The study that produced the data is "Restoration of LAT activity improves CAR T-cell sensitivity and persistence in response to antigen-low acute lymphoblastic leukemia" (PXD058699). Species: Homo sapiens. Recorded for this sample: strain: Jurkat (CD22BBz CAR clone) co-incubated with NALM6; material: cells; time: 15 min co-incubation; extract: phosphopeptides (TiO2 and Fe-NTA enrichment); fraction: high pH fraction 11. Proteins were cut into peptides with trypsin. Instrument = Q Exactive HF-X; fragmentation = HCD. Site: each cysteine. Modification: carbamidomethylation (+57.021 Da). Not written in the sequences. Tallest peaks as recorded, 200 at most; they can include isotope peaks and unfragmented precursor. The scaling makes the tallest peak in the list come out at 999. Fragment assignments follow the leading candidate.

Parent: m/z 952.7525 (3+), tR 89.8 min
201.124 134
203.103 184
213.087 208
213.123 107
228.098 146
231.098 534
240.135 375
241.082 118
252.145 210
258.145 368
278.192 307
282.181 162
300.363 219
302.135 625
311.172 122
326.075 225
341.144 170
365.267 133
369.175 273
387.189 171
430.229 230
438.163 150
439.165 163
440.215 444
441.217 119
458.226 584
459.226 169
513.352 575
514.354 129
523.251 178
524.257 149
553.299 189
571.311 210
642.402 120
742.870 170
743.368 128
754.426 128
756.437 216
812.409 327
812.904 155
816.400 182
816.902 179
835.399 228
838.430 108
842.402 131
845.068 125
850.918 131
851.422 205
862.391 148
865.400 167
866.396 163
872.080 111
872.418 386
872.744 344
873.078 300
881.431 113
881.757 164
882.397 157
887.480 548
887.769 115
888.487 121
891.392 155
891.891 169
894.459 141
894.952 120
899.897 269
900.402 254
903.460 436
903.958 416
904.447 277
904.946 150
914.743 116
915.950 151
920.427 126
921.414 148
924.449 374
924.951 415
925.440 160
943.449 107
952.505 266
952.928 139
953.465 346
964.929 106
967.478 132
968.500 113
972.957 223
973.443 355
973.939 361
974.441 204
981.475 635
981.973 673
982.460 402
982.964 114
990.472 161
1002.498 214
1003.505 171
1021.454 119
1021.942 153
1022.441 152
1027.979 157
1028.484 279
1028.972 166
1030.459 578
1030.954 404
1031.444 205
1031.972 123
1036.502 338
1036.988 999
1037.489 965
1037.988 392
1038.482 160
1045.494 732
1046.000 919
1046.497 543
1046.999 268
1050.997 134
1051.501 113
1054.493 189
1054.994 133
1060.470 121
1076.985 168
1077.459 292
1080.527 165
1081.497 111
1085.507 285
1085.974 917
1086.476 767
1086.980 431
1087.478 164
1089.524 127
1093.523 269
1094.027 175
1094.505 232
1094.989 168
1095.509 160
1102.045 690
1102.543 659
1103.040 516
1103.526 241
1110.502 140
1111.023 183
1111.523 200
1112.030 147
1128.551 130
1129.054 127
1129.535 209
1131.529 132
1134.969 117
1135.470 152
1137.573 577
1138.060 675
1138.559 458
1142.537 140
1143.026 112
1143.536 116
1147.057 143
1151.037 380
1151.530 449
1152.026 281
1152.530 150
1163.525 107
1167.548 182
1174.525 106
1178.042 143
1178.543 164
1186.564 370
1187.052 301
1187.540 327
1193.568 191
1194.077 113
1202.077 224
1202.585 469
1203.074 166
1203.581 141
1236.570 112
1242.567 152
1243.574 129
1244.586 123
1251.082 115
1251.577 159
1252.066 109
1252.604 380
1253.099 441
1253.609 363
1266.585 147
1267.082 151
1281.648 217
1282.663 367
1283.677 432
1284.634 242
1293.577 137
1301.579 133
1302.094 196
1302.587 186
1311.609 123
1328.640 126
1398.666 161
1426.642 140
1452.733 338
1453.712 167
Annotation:
513.352 y4
642.402 y5 +E
756.437 y6 +N
887.480 y7 +M
1002.498 y8 +D
865.400 y13++
258.145 b3 +GVT
387.189 b4 +E
458.226 b5 +A
571.311 b6 +I
1328.640 y11-H3PO4
742.870 y12-H3PO4++
816.400 y13-H3PO4++
899.897 y14-H3PO4++
973.443 y15-H3PO4++
1030.459 y16-H3PO4++
1134.969 y17-NH3++
1151.037 y18-H3PO4++
1251.082 y20-H3PO4++
240.135 b3-H2O
369.175 b4-H2O
440.215 b5-H2O
553.299 b6-H2O
943.449 b9-NH3
430.229 a5
302.135 int. TEA
341.144 int. NEP
441.217 b5-H2O isotope
459.226 b5 isotope
514.354 y4 isotope
743.368 y12-H3PO4++ isotope
816.902 y13-H3PO4++ isotope
888.487 y7 isotope
900.402 y14-H3PO4++ isotope
973.939 y15-H3PO4++ isotope
974.441 y15-H3PO4++ 2nd isotope
1003.505 y8 isotope
1030.954 y16-H3PO4++ isotope
1135.470 y17-NH3++ isotope
1151.530 y18-H3PO4++ isotope
1152.026 y18-H3PO4++ 2nd isotope
1152.530 y18-H3PO4++ 3rd isotope
1251.577 y20-H3PO4++ isotope
Call: GVTEAIQNFS(ph)FRS(ph)QEDMNEPLKR (firm)
Molecular formula: C115H184N34O45P2S; Theoretical neutral mass: 2855.2351 Da; Precursor mass error: +0.2 ppm; Share of listed intensity explained: 22%; Bond coverage: 10 of 22; Protein match: CLIP-associating protein 2 (CLASP2, O75122); Position in protein: 943-965; Organism: Homo sapiens; Stretches of unproven order: G1-T3, Q7-S10, F11-E15, P20-R23